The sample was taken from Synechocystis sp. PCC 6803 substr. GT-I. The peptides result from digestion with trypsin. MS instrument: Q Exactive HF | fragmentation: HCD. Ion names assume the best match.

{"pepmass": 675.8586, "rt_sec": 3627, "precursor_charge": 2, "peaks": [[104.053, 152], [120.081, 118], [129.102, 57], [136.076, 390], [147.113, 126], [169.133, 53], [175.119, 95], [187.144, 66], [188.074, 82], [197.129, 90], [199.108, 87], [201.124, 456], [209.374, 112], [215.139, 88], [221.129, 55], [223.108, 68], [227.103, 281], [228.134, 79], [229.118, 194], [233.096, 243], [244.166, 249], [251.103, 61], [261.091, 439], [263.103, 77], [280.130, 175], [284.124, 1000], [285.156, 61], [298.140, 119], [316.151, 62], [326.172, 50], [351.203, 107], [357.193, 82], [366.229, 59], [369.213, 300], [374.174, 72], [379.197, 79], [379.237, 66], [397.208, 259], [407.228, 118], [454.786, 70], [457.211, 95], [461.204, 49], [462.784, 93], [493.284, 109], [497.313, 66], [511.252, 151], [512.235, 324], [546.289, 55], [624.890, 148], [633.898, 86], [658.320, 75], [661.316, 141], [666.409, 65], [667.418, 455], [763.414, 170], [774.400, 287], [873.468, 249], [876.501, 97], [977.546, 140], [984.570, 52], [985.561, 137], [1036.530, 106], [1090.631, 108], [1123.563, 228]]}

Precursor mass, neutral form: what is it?
Taking the proton mass 1.00728 off the m/z and then multiplying by 2 gives 1349.703 Da.

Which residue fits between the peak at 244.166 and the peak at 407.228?
The gap is 163.062, which matches tyrosine (Y), residue mass 163.063.

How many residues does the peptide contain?
It contains 11 residues.

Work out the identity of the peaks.
  147.11 y1
  244.17 y2
  407.23 y3
  763.41 y6
  876.50 y7
  977.55 y8
  1090.63 y9
  261.09 b2
  374.17 b3
  129.10 y1-18
  457.21 b4-18
  233.10 a2
  357.19 int. IGW
  104.05 imm. M
  136.08 imm. Y

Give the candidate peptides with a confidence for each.
1) MELTIGWLYPK: 0.99
Apparently also in the isolation window: DISYVIDELER, charge 2, m/z 676.34; its peaks: y1 175.12, b2 229.12, b3 316.15, y4 546.29, y5 661.32, y6 774.40, y7 873.47, y8 1036.53, y9 1123.56